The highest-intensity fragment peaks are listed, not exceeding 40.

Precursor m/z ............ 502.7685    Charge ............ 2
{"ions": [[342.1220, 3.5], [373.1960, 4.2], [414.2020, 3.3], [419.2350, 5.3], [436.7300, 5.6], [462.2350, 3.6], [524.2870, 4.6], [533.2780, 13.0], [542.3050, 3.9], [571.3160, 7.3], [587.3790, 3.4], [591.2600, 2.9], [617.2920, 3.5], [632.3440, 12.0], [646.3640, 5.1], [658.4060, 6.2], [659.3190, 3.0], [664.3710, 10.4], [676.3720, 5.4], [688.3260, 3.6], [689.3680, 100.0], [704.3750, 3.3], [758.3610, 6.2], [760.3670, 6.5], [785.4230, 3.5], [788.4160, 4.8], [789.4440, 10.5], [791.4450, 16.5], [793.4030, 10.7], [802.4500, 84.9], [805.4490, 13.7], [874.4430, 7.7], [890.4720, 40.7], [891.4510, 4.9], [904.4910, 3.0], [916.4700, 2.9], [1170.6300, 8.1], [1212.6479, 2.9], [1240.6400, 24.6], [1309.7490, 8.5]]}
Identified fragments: 419.2350 y_3, 533.2780 y_4, 632.3440 y_5, 689.3680 y_6, 785.4230 y_7-17, 802.4500 y_7, 916.4700 y_8-17
Best candidate: AMLGVNPRF
Match probability: 99%
Matched intensity: 47% | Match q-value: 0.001 | Protein's organism: Homo sapiens | Observed mass: 1003.522 Da | Order taken from the database: A1-M2, P7-F9

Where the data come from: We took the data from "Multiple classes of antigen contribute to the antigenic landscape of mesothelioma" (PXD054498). The sample originates from Homo sapiens. The samples were not digested with a protease. Mass spectrometer: Bruker Daltonics timsTOF series.